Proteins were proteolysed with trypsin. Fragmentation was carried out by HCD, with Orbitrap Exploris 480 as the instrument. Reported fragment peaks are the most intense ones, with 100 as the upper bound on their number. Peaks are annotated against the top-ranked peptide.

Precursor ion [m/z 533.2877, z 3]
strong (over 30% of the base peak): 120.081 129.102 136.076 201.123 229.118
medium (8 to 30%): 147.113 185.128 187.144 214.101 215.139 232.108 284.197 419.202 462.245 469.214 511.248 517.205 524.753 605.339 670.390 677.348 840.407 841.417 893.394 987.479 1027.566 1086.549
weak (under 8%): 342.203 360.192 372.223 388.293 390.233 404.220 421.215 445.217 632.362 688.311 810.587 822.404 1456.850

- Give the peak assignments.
  immonium F at 120.081 | y1-H2O at 129.102 | immonium Y at 136.076 | y1 at 147.113 | internal-LA at 185.128 | a2 at 201.123 | b2 at 229.118 | internal-LAV at 284.197 | b3 at 342.203 | y3-H2O at 372.223 | y3 at 390.233 | y6 at 677.348 | y7-H2O at 822.404 | y7 at 840.407 | y7 iso1 at 841.417 | y8 at 987.479 | y9 at 1086.549

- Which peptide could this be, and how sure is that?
  * DLLAVVFYGTEKDK [high]

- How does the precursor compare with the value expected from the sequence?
  By calculation the m/z is 533.2873, which means an error of +0.8 ppm.

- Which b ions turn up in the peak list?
  b2 and b3.

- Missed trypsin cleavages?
  1, C-terminal to K12.